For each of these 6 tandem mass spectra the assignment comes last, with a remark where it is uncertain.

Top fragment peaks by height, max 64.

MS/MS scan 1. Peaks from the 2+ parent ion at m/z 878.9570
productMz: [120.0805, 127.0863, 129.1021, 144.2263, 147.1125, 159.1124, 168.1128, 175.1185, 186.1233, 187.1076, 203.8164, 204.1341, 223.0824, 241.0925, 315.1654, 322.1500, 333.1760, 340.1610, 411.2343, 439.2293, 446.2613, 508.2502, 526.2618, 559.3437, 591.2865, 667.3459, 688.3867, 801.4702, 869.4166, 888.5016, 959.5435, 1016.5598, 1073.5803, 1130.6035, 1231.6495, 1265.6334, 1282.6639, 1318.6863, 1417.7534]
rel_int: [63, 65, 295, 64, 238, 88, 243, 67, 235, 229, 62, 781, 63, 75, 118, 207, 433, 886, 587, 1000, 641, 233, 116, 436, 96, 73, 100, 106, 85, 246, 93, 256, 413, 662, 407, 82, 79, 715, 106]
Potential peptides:
1. VSH(ox)VSTGGGASLELLEGK | moderate
Ions assigned:
147.1125 → y1
204.1341 → y2
333.1760 → y3
446.2613 → y4
559.3437 → y5
688.3867 → y6
801.4702 → y7
888.5016 → y8
959.5435 → y9
1016.5598 → y10
1073.5803 → y11
1130.6035 → y12
1231.6495 → y13
1318.6863 → y14
1417.7534 → y15
187.1076 → b2
340.1610 → b3
439.2293 → b4
526.2618 → b5
869.4166 → b10
129.1021 → y1-H2O
186.1233 → y2-H2O
315.1654 → y3-H2O
322.1500 → b3-H2O
508.2502 → b5-H2O
159.1124 → a2
411.2343 → a4
223.0824 → internal SH(ox)-H2O
241.0925 → internal SH(ox)

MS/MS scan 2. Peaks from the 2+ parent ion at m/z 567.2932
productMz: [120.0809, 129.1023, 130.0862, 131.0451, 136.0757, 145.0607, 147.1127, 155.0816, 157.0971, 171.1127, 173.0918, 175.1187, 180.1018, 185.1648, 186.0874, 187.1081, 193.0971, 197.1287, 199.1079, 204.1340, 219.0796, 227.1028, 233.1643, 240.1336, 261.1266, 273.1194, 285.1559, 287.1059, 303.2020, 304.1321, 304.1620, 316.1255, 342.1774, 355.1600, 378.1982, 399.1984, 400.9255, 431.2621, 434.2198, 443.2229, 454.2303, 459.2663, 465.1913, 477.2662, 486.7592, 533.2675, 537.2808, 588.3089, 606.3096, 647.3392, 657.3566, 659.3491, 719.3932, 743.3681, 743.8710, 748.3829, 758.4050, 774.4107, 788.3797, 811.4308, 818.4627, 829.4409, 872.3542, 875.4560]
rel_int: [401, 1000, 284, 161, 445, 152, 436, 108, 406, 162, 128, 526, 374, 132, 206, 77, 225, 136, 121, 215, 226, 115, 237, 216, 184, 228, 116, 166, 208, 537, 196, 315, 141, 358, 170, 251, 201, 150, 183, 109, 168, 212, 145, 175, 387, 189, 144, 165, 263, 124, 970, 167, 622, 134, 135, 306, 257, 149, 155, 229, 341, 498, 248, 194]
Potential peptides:
1. (carb)-SGQVLEVSGSK | moderate
Ions assigned:
147.1127 → y1
378.1982 → y4
477.2662 → y5
606.3096 → y6
719.3932 → y7
818.4627 → y8
131.0451 → b1
316.1255 → b3
129.1023 → y1-H2O
130.0862 → y1-NH3

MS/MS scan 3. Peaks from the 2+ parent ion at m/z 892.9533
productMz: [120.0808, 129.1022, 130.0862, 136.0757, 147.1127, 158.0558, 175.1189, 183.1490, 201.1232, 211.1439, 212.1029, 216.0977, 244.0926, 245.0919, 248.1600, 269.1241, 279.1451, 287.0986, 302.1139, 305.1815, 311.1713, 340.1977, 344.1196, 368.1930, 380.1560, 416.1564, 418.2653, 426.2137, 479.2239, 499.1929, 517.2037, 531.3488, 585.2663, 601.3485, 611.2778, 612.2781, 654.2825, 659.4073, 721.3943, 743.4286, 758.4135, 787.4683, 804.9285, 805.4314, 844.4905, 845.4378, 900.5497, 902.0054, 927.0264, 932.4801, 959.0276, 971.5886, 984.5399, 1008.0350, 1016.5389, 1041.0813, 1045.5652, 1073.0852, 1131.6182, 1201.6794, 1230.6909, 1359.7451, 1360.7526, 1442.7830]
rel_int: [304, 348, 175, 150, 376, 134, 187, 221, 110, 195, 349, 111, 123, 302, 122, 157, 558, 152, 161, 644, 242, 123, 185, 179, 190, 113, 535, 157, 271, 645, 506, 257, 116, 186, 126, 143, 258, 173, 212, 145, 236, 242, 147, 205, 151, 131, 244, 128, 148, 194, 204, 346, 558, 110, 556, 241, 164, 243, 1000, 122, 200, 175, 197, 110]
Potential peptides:
1. (carb)-DQGPNVC(cam)ALQQILGTK | strong
Ions assigned:
147.1127 → y1
248.1600 → y2
305.1815 → y3
418.2653 → y4
531.3488 → y5
659.4073 → y6
787.4683 → y7
900.5497 → y8
971.5886 → y9
1131.6182 → y10
1230.6909 → y11
721.3943 → y13++
287.0986 → b2
344.1196 → b3
654.2825 → b6
129.1022 → y1-H2O
130.0862 → y1-NH3
804.9285 → y15-H2O++
269.1241 → internal GPN
311.1713 → internal PNV
368.1930 → internal GPNV
805.4314 → y15-H2O++ iso1

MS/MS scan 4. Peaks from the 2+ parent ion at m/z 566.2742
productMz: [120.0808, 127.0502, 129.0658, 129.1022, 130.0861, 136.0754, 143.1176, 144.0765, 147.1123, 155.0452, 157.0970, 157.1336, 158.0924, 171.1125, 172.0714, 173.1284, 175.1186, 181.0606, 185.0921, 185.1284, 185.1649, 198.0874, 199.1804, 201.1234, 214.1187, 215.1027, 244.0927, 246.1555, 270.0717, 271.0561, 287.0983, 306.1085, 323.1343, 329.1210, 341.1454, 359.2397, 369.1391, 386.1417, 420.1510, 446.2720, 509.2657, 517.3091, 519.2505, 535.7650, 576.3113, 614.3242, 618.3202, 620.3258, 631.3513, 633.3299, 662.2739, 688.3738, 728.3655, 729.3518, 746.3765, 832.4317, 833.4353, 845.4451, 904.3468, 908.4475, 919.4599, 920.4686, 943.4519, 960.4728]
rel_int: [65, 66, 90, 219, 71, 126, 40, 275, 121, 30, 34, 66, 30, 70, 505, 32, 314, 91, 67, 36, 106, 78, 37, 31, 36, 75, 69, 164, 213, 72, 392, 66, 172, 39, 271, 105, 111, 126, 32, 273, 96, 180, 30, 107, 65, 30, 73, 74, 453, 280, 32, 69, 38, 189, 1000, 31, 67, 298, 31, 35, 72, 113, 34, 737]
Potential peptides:
1. (carb)-QDVDNASLAR | moderate
Ions assigned:
175.1186 → y1
246.1555 → y2
359.2397 → y3
446.2720 → y4
517.3091 → y5
631.3513 → y6
746.3765 → y7
845.4451 → y8
960.4728 → y9
172.0714 → b1
287.0983 → b2
158.0924 → y1-NH3
614.3242 → y6-NH3
728.3655 → y7-H2O
729.3518 → y7-NH3
943.4519 → y9-NH3
270.0717 → b2-NH3
369.1391 → b3-NH3
144.0765 → a1
157.1336 → internal LA-CO
173.1284 → internal SL-CO
185.1284 → internal LA
201.1234 → internal SL
215.1027 → internal DV

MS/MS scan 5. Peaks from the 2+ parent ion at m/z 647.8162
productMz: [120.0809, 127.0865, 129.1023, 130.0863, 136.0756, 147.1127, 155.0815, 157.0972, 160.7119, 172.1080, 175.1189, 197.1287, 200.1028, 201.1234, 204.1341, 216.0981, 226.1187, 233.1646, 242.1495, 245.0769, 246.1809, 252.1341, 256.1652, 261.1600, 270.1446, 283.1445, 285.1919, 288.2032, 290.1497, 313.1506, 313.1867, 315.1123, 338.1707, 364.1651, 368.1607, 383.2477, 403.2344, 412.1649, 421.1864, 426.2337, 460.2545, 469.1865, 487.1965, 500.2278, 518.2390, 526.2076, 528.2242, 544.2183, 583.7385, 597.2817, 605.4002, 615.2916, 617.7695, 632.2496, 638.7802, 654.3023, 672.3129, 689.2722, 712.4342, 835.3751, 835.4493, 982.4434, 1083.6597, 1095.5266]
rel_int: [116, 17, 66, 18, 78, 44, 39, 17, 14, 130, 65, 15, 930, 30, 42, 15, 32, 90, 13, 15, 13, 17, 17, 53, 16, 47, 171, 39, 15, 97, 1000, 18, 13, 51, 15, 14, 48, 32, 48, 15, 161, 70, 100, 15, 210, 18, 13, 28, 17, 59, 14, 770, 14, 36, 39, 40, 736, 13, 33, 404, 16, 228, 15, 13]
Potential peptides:
1. (carb)-GVLFYGPPGC(cam)GK | strong
Ions assigned:
147.1127 → y1
204.1341 → y2
364.1651 → y3
421.1864 → y4
518.2390 → y5
615.2916 → y6
672.3129 → y7
835.3751 → y8
982.4434 → y9
1095.5266 → y10
200.1028 → b2
313.1867 → b3
460.2545 → b4
129.1023 → y1-H2O
130.0863 → y1-NH3
172.1080 → a2
285.1919 → a3
127.0865 → internal GP-CO
155.0815 → internal GP
233.1646 → internal LF-CO
252.1341 → internal GPP
261.1600 → internal LF
315.1123 → internal PGC(cam)
368.1607 → internal FYG
412.1649 → internal PPGC(cam)
469.1865 → internal PPGC(cam)G
120.0809 → imm. F
136.0756 → imm. Y

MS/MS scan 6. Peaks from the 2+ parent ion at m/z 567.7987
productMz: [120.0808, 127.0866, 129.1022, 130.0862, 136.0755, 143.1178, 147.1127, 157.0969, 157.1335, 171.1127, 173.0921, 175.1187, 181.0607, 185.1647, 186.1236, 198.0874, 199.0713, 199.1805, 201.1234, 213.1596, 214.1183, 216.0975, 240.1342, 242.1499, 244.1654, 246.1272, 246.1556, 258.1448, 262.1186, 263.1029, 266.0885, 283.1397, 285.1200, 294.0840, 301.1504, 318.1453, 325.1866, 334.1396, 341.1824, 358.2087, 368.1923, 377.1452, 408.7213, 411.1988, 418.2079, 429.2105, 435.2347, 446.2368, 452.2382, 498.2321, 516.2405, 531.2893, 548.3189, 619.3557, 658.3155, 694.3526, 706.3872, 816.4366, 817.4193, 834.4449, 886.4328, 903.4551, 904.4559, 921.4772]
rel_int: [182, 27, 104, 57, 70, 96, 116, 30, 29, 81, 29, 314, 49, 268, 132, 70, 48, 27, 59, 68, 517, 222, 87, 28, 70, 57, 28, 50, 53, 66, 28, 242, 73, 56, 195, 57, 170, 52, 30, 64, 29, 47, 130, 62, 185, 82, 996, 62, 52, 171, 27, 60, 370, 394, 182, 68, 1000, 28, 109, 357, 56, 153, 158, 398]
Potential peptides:
1. (carb)-GLSQSALPYR | strong
Ions assigned:
175.1187 → y1
435.2347 → y3
548.3189 → y4
619.3557 → y5
706.3872 → y6
834.4449 → y7
921.4772 → y8
214.1183 → b2
301.1504 → b3
429.2105 → b4
516.2405 → b5
418.2079 → y3-NH3
531.2893 → y4-NH3
816.4366 → y7-H2O
817.4193 → y7-NH3
408.7213 → y7-H2O++
904.4559 → y8-NH3
452.2382 → y8-H2O++
283.1397 → b3-H2O
411.1988 → b4-H2O
498.2321 → b5-H2O
186.1236 → a2
198.0874 → internal SQ-H2O
201.1234 → internal LS
216.0975 → internal SQ
136.0755 → imm. Y

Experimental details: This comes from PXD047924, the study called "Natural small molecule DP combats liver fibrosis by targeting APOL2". Sampled organism(s): Homo sapiens. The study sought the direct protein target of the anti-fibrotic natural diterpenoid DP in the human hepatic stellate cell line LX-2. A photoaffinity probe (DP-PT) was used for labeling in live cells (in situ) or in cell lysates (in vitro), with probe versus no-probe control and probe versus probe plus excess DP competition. Sample details: strain: LX-2; material: hepatic stellate cells (live-cell labeling); comparison: 10 µM DP-PT probe versus no-probe control. The protease used was trypsin. Instrument = Q Exactive; fragmentation = HCD.